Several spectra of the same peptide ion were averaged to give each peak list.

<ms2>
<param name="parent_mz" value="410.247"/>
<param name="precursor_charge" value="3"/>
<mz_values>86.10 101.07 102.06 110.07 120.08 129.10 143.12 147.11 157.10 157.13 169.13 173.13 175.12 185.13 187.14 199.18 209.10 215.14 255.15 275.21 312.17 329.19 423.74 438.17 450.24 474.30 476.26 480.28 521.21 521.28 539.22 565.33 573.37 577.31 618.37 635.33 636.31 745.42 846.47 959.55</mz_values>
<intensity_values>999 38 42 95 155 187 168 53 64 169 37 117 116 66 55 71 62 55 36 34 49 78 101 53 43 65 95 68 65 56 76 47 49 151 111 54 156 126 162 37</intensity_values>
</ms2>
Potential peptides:
- VGLLTGDVAQKK (prob. 99%)
Modified residues: none
Chemical formula: C54H97N15O17
Theoretical neutral mass: 1227.7187 Da
Cleavages seen: 9 of 11
Protein match: ATP-dependent RNA helicase RhlB (rhlB, P0A8J8)
Protein's organism: Escherichia coli
Fragment ions: imm. L/I 86.10 | imm. Q 101.07 | a2 129.10 | y1 147.11 | b2 157.10 | int(LT-CO) 187.14 | int(LT) 215.14 | y2 275.21 | y8++ 423.74 | y4 474.30 | y9++ 480.28 | y11++ 565.33 | y5 573.37 | y7 745.42 | y8 846.47 | y9 959.55

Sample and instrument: The material is from Escherichia coli. Fragmentation was done with HCD.